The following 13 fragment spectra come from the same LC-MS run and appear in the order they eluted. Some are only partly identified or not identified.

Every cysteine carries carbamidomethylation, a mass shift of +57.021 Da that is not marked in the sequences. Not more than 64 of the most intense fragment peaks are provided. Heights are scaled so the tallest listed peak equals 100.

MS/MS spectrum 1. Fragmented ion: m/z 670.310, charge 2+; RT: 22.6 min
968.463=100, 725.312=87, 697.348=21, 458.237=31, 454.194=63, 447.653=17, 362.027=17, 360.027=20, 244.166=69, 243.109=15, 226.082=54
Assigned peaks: y2 +PK (244.17) | y7 (697.35) | y10 +PSS (968.46) | b2-H2O (226.08) | int. NQ (243.11) | int. PSGPD (454.19)
Best candidate: ENQPSSPSGPDPK (0.90)

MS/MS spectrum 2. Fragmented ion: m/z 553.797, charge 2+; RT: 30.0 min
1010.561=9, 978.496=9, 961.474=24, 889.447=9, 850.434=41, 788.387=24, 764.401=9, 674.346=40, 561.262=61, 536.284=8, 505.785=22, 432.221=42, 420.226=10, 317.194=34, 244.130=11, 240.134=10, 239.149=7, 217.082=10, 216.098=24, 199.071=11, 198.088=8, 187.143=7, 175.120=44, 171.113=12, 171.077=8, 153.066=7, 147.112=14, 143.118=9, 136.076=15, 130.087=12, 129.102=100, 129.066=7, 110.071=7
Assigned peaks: y1 +K (147.11) | y3 +CL (420.23) | y7 (850.43) | y8 +Q (978.50) | y1-H2O (129.10) | y1-NH3 (130.09) | y8-NH3 (961.47) | b2-H2O (239.15) | b2-NH3 (240.13)
Best candidate: KQTLSECLK (0.90)
Probably mixed in: ESTNLEDAAR/2 at m/z 553.26, with y1 (175.12) | b2 (217.08) | y3 (317.19) | y4 (432.22) | y5 (561.26) | y6 (674.35) | y7 (788.39)

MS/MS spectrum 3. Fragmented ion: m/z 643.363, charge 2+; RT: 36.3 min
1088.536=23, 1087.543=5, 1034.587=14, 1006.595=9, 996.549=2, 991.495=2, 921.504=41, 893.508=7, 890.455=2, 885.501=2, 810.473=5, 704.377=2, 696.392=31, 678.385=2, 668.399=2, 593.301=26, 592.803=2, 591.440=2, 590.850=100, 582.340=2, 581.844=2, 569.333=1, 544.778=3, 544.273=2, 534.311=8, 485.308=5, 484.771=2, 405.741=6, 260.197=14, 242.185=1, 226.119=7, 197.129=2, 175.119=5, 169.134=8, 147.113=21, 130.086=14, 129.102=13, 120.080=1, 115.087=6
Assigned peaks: no assignments
Best candidate: unidentified

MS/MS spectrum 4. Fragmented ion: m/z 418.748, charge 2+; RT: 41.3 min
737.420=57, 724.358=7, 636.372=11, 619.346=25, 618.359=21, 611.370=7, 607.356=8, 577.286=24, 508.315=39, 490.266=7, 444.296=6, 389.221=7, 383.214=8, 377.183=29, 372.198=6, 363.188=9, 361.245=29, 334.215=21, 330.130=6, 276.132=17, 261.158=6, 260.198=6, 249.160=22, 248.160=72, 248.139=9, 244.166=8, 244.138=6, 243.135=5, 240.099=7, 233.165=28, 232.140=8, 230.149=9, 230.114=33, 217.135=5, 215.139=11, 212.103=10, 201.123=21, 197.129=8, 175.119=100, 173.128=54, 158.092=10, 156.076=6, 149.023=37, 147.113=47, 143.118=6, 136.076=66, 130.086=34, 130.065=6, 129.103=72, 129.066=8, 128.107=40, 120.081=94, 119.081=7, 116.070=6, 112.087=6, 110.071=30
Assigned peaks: y1 +K (147.11) | y2 +T (248.16) | y3 +L (361.25) | y4 +F (508.32) | y5 +Q (636.37) | y6 +T (737.42) | b2 +VT (201.12) | y1-H2O (129.10) | y1-NH3 (130.09) | y2-H2O (230.15) | y5-H2O (618.36) | y5-NH3 (619.35) | a2 (173.13) | int. LT-H2O (197.13) | int. TQ-H2O (212.10) | int. LT (215.14) | int. TQ (230.11) | int. FL-CO (233.17) | int. FL (261.16) | int. TQF (377.18) | int. QFL (389.22) | int. TQFL (490.27) | immonium F (120.08)
Best candidate: VTQFLTK (0.98)

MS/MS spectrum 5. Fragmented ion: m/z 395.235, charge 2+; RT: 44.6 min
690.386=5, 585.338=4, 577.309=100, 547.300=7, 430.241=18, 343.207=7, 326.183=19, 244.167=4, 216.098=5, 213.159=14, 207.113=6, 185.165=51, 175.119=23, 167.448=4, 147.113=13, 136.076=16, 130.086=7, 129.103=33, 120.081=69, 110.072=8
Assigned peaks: y1 +R (175.12) | y3 +AP (343.21) | y4 +S (430.24) | y5 +F (577.31) | b2 +IV (213.16) | y3-NH3 (326.18) | y4-NH3^2 (207.11) | a2 (185.17) | immonium F (120.08)
Best candidate: IVFSAPR (0.75)

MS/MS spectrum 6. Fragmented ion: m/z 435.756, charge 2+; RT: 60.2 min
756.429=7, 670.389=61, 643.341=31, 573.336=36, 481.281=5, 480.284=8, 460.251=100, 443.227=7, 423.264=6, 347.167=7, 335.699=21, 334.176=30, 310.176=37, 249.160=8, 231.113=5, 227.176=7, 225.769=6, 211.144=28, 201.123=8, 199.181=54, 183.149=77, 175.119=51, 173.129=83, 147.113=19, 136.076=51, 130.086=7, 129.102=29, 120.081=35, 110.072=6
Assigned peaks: y1 +R (175.12) | y3 +GD (347.17) | y4 +L (460.25) | y5 +I (573.34) | y6 +P (670.39) | y6^2 (335.70) | b2 +SI (201.12) | y4-NH3 (443.23) | a2 (173.13) | int. IP-CO (183.15) | int. IL-CO (199.18) | int. IP (211.14) | int. IL (227.18)
Best candidate: SIPILGDR (0.90)

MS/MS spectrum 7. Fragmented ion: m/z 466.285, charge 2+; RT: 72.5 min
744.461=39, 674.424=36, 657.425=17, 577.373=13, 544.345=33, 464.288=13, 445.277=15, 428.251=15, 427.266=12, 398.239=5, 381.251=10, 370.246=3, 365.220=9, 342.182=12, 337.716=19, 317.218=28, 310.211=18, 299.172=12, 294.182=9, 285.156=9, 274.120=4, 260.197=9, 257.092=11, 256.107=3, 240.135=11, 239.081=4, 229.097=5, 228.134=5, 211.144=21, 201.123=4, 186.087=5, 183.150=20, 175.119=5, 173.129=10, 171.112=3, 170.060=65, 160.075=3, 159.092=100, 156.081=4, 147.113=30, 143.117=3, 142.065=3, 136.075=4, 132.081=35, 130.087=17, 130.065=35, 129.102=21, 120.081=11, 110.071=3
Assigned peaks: y1 +K (147.11) | y2 +F (294.18) | y3 +A (365.22) | y4 +V (464.29) | y5 +L (577.37) | y6 +P (674.42) | y6^2 (337.72) | y1-H2O (129.10) | y1-NH3 (130.09) | b3-H2O (240.14) | int. PLV (310.21) | int. PLVA (381.25) | immonium F (120.08)
Best candidate: GSLPLVAFK (0.98)

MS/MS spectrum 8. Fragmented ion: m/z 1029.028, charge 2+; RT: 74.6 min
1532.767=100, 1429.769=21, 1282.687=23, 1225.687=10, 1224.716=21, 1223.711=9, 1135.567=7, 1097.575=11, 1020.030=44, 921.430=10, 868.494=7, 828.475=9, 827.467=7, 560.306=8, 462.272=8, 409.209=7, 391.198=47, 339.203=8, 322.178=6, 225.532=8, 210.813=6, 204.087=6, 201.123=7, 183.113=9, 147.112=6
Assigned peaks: y1 +K (147.11) | y5 (560.31) | y8 +TME (921.43) | y10 +TL (1135.57) | y14 (1532.77) | b3 +QPI (339.20) | b3-NH3 (322.18) | b4-NH3 (409.21) | precursor-H2O^2 (1020.03) | int. IS-H2O (183.11) | int. IS (201.12)
Best candidate: QPISVPSNVTLTMEGQDLK (0.90)

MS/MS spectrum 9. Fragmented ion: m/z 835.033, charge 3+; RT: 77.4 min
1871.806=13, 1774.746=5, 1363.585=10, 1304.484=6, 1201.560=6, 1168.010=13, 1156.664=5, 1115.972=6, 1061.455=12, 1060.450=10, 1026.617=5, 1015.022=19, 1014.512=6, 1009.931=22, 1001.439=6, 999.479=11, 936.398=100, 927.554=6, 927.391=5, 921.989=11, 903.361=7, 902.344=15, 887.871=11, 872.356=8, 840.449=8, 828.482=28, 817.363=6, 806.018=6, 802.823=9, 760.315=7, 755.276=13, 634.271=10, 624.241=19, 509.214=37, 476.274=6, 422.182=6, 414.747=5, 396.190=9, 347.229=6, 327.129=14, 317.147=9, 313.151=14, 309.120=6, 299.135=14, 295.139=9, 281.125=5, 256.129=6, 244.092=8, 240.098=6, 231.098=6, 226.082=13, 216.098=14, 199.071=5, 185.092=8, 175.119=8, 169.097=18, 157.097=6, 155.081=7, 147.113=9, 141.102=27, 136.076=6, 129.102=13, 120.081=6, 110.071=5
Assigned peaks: no assignments
Best candidate: none found

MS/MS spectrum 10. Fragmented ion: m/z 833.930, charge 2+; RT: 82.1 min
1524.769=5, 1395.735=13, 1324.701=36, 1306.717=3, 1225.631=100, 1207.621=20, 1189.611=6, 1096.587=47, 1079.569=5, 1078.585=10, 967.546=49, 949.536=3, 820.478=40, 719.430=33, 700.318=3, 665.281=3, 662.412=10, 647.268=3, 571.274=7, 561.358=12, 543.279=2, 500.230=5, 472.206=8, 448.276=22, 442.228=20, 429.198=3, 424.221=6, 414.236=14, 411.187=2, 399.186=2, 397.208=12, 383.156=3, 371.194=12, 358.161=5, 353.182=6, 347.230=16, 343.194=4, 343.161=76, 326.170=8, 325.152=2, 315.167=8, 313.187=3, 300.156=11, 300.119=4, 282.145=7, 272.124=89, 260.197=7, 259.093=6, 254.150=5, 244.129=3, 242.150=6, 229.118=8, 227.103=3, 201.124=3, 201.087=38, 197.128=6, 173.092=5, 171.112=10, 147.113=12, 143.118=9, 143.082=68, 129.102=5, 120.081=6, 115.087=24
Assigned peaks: no assignments
Best candidate: unassigned

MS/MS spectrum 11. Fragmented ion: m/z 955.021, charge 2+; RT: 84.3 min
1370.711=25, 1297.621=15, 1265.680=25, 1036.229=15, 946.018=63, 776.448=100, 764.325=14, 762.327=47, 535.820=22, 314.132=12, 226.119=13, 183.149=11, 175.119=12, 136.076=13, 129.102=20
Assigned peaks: no assignments
Best candidate: unassigned

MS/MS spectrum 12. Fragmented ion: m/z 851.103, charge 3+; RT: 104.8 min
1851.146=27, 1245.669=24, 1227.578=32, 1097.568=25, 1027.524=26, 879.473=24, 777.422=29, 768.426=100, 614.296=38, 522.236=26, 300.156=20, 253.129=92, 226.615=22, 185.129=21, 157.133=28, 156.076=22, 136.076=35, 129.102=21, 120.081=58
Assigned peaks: no assignments
Best candidate: unassigned

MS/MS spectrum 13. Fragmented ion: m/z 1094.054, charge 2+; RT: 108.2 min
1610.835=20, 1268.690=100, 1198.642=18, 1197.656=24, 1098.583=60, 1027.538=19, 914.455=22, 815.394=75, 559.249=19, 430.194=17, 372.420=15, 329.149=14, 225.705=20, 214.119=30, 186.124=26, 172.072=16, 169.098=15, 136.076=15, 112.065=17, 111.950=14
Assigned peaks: no assignments
Best candidate: unidentified

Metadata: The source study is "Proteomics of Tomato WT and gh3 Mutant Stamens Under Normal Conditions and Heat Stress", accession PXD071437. The sample material stems from Solanum lycopersicum. Proteomes of tomato Micro-Tom wild type and gh3 mutant stamens are compared. Stamens from 10 mm buds were sampled under normal conditions and after 5 days of heat stress. The design tests genotype and heat effects. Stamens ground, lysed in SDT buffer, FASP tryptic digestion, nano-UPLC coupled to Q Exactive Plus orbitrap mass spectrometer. Sample details: strain: Micro-Tom; material: stamens from 10 mm floral buds. Peptides were generated by digestion with trypsin.